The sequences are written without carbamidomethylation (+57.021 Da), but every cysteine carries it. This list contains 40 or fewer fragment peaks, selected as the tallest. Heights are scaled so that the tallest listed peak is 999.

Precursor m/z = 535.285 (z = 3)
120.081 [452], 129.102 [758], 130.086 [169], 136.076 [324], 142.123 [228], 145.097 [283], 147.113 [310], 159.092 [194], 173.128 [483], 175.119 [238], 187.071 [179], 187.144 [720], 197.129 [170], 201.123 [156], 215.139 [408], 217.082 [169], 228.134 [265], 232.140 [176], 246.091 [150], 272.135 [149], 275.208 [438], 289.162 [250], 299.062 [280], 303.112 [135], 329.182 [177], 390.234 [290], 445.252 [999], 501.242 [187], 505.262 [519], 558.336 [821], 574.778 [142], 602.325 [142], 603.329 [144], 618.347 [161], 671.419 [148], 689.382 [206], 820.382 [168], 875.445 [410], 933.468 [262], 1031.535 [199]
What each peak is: 147.113 = y1, 275.208 = y2, 390.234 = y3, 505.262 = y4, 618.347 = y5, 689.382 = y6, 875.445 = y8, 1031.535 = y10, 215.139 = b2, 129.102 = y1-H2O, 130.086 = y1-NH3, 197.129 = b2-H2O, 187.144 = a2, 303.112 = internal NMG, 329.182 = internal TLN
Top hit: ITLNMGVGEAIN[Deamidated]DKK - 99%
Modifications: deamidation on N12
Chemical formula: C68H118N18O24S
Backbone bonds with an ion: 9 of 14
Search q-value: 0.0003
Protein's organism: Aliivibrio salmonicida
Neutral mass: 1602.833 Da
Order not shown by the fragments: I1-T2, L3-M5, G6-V7, G8-E9

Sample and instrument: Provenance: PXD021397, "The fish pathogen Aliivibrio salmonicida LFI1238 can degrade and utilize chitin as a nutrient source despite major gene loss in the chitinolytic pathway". The origin of the sample is Aliivibrio salmonicida LFI1238. Conditions of this sample: strain: LFI1238; medium: minimal medium with 1% beta-chitin as sole carbon source; time: mid-exponential phase. For digestion, trypsin was used. The peptide ions were fragmented by HCD; the mass spectrometer was Q Exactive.